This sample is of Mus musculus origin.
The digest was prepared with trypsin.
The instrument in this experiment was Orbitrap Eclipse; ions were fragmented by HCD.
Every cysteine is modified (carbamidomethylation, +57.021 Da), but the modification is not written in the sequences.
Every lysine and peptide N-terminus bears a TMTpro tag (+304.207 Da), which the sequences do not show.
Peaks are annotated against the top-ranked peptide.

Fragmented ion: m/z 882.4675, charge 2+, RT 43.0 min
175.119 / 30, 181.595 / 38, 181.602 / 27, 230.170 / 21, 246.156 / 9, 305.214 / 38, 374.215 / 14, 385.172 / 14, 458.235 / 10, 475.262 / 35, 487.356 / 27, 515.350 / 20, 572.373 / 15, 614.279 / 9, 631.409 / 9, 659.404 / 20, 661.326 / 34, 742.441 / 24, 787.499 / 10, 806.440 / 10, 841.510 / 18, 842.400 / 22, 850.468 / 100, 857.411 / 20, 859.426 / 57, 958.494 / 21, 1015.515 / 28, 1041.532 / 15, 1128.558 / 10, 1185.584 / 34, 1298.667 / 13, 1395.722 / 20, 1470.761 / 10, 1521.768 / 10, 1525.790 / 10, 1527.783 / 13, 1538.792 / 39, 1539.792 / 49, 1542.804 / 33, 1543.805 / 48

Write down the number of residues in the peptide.
14 residues long.

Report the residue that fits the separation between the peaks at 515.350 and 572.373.
The step is 57.023; glycine (G) has residue mass 57.021 and matches it.

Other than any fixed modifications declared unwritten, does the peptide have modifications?
Yes. On the peptide: oxidation on M5.

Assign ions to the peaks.
y1 +R at 175.119, y2 +A at 246.156, y3 +Q at 374.215, y4 +T at 475.262, y6 +GE at 661.326, y8 +PT at 859.426, y9 +V at 958.494, b2 +PL at 515.350, b3 +G at 572.373, b4 +S at 659.404, b5 +M[Oxidation] at 806.440, y4-17 at 458.235, y8-17 at 842.400, y10-64 at 1041.532, y11-64 at 1128.558, y12-64 at 1185.584, y13-64 at 1298.667, b5-64 at 742.441, b6-64 at 841.510, a2 at 487.356, a4 at 631.409, precursor-64^2+ at 850.468, int(PTGE) at 385.172, int(PTGETQ) at 614.279, whole tag at 305.214

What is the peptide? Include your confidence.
{"PLGSM[Oxidation]VPTGETQAR": "99%"}

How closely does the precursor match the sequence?
The m/z calculates to 882.4677, so the error is -0.2 ppm.

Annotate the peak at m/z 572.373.
The signal at m/z 572.373 corresponds to b3, namely the first 3 residues (PLG), charge 1+.